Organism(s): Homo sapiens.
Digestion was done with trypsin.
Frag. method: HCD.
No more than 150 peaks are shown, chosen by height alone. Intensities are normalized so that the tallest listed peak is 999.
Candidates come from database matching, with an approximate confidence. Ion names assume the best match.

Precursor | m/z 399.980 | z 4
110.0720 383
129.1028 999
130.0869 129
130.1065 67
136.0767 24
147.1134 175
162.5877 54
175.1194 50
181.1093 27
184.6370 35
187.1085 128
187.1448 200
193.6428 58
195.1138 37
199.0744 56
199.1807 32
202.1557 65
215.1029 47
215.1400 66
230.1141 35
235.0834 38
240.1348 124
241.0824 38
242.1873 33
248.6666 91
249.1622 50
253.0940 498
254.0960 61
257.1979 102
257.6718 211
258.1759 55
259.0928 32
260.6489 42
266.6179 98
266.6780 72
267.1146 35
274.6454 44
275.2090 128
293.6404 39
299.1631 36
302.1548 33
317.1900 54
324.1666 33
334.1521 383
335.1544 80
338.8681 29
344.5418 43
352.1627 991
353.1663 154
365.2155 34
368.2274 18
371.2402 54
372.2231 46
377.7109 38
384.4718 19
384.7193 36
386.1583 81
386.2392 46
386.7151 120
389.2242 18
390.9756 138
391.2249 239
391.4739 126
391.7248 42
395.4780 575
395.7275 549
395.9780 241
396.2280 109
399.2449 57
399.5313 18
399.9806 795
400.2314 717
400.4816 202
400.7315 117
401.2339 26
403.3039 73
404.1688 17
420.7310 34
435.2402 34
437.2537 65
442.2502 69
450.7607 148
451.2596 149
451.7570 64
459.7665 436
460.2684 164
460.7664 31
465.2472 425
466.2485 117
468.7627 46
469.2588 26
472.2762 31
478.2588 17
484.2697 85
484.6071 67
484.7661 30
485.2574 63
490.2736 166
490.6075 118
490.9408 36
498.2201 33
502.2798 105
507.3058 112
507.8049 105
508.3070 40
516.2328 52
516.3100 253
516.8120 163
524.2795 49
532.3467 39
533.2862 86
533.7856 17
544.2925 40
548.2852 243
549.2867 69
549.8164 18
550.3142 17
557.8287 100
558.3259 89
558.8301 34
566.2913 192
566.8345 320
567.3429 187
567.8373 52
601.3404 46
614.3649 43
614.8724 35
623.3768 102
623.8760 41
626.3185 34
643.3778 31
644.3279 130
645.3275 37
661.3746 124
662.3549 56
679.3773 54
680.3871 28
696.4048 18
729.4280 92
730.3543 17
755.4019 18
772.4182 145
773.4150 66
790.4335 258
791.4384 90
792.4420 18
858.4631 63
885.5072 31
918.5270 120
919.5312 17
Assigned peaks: y1 +K at 147.11, y2 +K at 275.21, y3 +K at 403.30, y3²⁺ at 202.16, y4 +E at 532.35, y4²⁺ at 266.68, y6 +EE at 790.43, y7 +K at 918.53, y7²⁺ at 459.77, y8²⁺ +L at 516.31, y8³⁺ at 344.54, y9²⁺ +T at 566.83, y10²⁺ +L at 623.38, b2 +HD at 253.09, b3 +V at 352.16, b4 +L at 465.25, b5 +T at 566.29, b6 +L at 679.38, b8²⁺ +KE at 468.76, b9²⁺ +E at 533.29, b12³⁺ +EKK at 484.27, y1-H2O at 129.10, y1-NH3 at 130.09, y2-H2O at 257.20, y3-NH3²⁺ at 193.64, y4-H2O²⁺ at 257.67, y5-H2O at 643.38, y6-H2O at 772.42, y6-H2O²⁺ at 386.72, y7-H2O²⁺ at 450.76, y7-NH3²⁺ at 451.26, y8-H2O²⁺ at 507.31, y9-H2O²⁺ at 557.83, y10-H2O²⁺ at 614.36, b2-H2O at 235.08, b3-H2O at 334.15, b5-H2O at 548.29, b5-H2O²⁺ at 274.65, b6-H2O at 661.37, b9-H2O²⁺ at 524.28, a3 at 324.17, a4 at 437.25, parent-H2O⁴⁺ at 395.48, parent-NH3⁴⁺ at 395.73, parent⁴⁺ at 399.98, int DV-CO at 187.11, int LT-CO at 187.14, int DV at 215.10, int LT at 215.14, int EE-H2O at 241.08, int LK at 242.19, int EE at 259.09, int EKK-H2O at 368.23, int EKK at 386.24, int TLKE at 472.28, int KEEE at 516.23, immonium H at 110.07, y1-H2O M+1 at 130.11, b2 M+1 at 254.10, y4-H2O²⁺ M+1 at 258.18, b3-H2O M+1 at 335.15, b3 M+1 at 353.17, parent-NH3⁴⁺ M+1 at 395.98, parent-NH3⁴⁺ M+2 at 396.23, parent⁴⁺ M+1 at 400.23, parent⁴⁺ M+2 at 400.48, parent⁴⁺ M+3 at 400.73, y7-NH3²⁺ M+1 at 451.76, y7²⁺ M+1 at 460.27, y7²⁺ M+2 at 460.77, b4 M+1 at 466.25, b12³⁺ M+1 at 484.61, y8-H2O²⁺ M+1 at 507.80, y8-H2O²⁺ M+2 at 508.31, y8²⁺ M+1 at 516.81, b9²⁺ M+1 at 533.79, b5-H2O M+1 at 549.29, y9-H2O²⁺ M+1 at 558.33, y9-H2O²⁺ M+2 at 558.83, y10-H2O²⁺ M+1 at 614.87, y10²⁺ M+1 at 623.88, b6 M+1 at 680.39, y6-H2O M+1 at 773.42, y6 M+1 at 791.44, y6 M+2 at 792.44, y7 M+1 at 919.53
Ranking:
#1 HDVLTLKEEEKKK, 0.99
Modified residues: none | Molecular formula: C70H121N19O23 | Explained intensity: 80% | Protein's organism: Homo sapiens | Observed mass: 1595.891 Da | Order taken from the database: H1-D2